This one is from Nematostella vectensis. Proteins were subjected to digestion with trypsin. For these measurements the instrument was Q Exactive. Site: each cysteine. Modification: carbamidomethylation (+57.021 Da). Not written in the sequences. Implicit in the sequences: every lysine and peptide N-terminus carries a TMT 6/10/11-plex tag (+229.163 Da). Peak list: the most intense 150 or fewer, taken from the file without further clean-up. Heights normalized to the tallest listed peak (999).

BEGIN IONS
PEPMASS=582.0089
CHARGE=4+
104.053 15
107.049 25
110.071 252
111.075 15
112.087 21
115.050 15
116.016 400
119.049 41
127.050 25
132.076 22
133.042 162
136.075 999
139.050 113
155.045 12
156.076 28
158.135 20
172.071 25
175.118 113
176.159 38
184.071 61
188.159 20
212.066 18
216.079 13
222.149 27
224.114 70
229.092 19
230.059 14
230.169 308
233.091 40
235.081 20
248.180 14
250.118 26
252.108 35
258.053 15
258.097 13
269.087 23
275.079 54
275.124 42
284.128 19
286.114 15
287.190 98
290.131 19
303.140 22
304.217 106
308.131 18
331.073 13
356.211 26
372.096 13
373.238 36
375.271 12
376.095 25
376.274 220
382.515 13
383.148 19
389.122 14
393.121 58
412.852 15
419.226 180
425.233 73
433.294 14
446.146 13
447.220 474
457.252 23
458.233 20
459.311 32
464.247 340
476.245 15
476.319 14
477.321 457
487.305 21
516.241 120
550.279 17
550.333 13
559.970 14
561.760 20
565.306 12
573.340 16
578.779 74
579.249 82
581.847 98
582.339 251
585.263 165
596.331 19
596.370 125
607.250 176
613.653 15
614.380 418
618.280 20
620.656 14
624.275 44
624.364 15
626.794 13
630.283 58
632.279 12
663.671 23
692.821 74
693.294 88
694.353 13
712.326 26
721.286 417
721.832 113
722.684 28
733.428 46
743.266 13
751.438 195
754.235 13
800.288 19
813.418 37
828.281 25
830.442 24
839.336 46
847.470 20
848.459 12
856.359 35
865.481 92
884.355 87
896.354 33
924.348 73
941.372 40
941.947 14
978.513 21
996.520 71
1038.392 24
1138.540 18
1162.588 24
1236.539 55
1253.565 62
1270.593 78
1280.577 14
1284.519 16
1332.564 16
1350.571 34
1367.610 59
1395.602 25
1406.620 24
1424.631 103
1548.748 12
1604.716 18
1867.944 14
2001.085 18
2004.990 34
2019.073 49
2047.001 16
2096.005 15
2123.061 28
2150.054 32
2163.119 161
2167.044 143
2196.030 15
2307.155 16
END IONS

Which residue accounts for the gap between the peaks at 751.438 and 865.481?
The step is 114.043; asparagine (N) has residue mass 114.043 and matches it.

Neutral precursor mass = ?
2324.006 Da. Working: subtract the proton mass 1.00728 from the m/z, then multiply by 4.

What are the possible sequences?
  GCCNYGNNCMNHHTK | very high, 99%

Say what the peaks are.
376.274 [y1 +K], 477.321 [y2 +T], 614.380 [y3 +H], 751.438 [y4 +H], 865.481 [y5 +N], 996.520 [y6 +M], 578.779 [y7 2+ +C], 1270.593 [y8 +N], 692.821 [y9 2+ +N], 1604.716 [y11 +YG], 287.190 [b1 +G], 447.220 [b2 +C], 607.250 [b3 +C], 721.286 [b4 +N], 884.355 [b5 +Y], 941.372 [b6 +G], 459.311 [y2-H2O], 596.370 [y3-H2O], 733.428 [y4-H2O], 847.470 [y5-H2O], 848.459 [y5-NH3], 978.513 [y6-H2O], 1138.540 [y7-H2O], 1253.565 [y8-NH3], 626.794 [y8-H2O 2+], 1367.610 [y9-NH3], 1424.631 [y10-NH3], 712.326 [y10-H2O 2+], 924.348 [b6-NH3], 1038.392 [b7-NH3], 419.226 [a2], 693.294 [a4], 856.359 [a5], 172.071 [GN internal], 224.114 [NH-CO internal], 229.092 [NN internal], 252.108 [NH internal], 275.079 [CN internal], 275.124 [HH internal], 286.114 [GNN internal], 383.148 [MNH internal], 389.122 [NNC internal], 446.146 [GNNC internal], 104.053 [imm(M)], 110.071 [imm(H)], 133.042 [imm(C(cam))], 136.075 [imm(Y)], 230.169 [tag ion], 111.075 [imm(H) isotope]

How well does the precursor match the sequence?
Expected m/z 582.0091; deviation -0.3 ppm.

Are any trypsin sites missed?
Missed cleavages: none.